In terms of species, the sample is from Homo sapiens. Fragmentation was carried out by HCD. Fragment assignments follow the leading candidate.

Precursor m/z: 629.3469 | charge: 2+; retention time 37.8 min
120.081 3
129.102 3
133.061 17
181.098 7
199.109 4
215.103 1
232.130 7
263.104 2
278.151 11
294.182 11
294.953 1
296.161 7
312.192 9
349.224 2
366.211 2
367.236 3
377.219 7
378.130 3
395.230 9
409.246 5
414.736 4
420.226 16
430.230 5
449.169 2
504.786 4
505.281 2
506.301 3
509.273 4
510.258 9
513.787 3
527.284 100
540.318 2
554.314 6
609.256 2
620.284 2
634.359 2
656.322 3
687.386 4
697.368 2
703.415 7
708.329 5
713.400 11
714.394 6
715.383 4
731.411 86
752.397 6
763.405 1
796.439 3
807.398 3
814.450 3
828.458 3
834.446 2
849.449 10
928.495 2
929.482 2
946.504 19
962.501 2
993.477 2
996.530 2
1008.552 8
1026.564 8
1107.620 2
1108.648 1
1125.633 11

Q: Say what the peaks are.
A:
  133.06 y1 +N
  232.13 y2 +V
  430.23 y4 +PT
  527.28 y5 +P
  752.40 y7 +PQ
  849.45 y8 +P
  946.50 y9 +P
  199.11 b2 +PT
  312.19 b3 +L
  409.25 b4 +P
  506.30 b5 +P
  731.41 b7 +PQ
  828.46 b8 +P
  1026.56 b10 +PT
  1125.63 b11 +V
  215.10 y2-NH3
  509.27 y5-H2O
  510.26 y5-NH3
  928.50 y9-H2O
  929.48 y9-NH3
  181.10 b2-H2O
  294.18 b3-H2O
  713.40 b7-H2O
  1008.55 b10-H2O
  1107.62 b11-H2O
  703.42 a7
  278.15 PPT-H2O internal
  296.16 PPT internal
  395.23 PPTV internal
  420.23 PPPQ internal

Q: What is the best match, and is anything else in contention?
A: PTLPPPQPPTVN
Conf.: 99%
Other candidates: none

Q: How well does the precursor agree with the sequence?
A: Calculated m/z 629.3455 implies an error of +2.2 ppm.

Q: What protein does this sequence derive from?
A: Rho GTPase-activating protein 44 (ARHGAP44, Q17R89), residues 736 to 747.